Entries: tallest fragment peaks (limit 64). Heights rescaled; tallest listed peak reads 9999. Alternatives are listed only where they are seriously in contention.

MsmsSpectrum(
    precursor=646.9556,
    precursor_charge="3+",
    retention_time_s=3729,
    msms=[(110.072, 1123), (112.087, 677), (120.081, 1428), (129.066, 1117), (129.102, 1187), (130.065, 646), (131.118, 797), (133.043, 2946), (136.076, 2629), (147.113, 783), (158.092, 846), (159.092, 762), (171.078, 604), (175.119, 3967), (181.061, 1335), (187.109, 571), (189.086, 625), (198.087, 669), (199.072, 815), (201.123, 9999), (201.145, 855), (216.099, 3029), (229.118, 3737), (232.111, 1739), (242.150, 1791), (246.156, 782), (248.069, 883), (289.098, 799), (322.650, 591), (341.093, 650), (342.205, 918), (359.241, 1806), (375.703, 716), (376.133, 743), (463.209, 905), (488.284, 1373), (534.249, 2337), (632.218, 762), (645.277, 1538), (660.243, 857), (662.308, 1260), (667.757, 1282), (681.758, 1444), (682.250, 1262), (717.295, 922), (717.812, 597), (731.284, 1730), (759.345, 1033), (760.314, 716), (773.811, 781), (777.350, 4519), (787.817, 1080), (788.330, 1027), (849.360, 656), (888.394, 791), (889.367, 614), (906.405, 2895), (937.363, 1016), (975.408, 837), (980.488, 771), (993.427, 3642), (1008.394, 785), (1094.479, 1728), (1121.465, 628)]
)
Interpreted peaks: 112.087 [imm. R-NH3], 133.043 [imm. C(cam)], 158.092 [y1-NH3], 171.078 [int(TS-H2O)], 175.119 [y1], 189.086 [int(TS)], 198.087 [int(QS-H2O)], 201.123 [a2], 216.099 [int(QS)], 229.118 [b2], 242.150 [int(LQ)], 246.156 [y2], 248.069 [int(SC(cam))], 289.098 [int(C(cam)Q)], 342.205 [b3], 359.241 [y3], 488.284 [y4], 759.345 [y6-H2O], 777.350 [y6], 888.394 [y7-H2O], 889.367 [y7-NH3], 906.405 [y7], 975.408 [y8-H2O], 993.427 [y8], 1094.479 [y9]
Potential peptides: {"DILQSC(cam)QTSEEC(cam)ELAR": "confident"}
Modifications: carbamidomethylation on C6 and carbamidomethylation on C12; Formula: C76H127N23O32S2; Mass error: -0.5 ppm; Cleavages seen: 10 of 15; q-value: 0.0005; Organism: Homo sapiens; Precursor neutral mass: 1937.845 Da; Order not shown by the fragments: D1-I2, Q4-Q7, E11-C12

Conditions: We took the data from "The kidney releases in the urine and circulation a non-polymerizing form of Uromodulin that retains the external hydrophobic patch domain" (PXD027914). Species of origin: Homo sapiens. Sample conditions: material: urine; method: Orbitrap Exploris 480, FAIMS 3 compensation voltages, 180 min gradient. Enzymatic digestion was performed using trypsin. The method of fragmentation was HCD.